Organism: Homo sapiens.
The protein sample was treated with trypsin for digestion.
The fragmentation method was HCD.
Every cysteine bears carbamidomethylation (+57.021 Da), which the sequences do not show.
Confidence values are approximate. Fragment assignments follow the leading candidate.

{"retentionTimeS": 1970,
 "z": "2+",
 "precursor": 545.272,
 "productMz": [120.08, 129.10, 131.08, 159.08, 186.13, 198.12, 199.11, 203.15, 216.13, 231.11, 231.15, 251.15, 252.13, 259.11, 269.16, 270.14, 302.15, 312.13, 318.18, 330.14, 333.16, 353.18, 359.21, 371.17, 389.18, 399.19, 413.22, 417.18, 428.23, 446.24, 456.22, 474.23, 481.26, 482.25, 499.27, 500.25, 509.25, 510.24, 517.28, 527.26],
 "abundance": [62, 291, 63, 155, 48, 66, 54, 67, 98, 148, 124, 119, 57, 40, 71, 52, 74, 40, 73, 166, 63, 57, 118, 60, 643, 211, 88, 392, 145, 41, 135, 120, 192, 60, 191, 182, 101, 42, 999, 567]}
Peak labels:
| m/z | ion |
|---|---|
| 129.10 | y1-H2O |
| 259.11 | a2 |
Putative peptide: [Carbamyl]-NEERKQN[Deamidated]K
Posterior probability: 25%
Also possible: [Carbamyl]-NEERKQNK picked at isotope +1 20%; [Carbamyl]-N[Deamidated]EERKQNK 5%; [Carbamyl]-NEERKQ[Deamidated]NK 5%; something else 45%
Precursor neutral mass: 1088.529 Da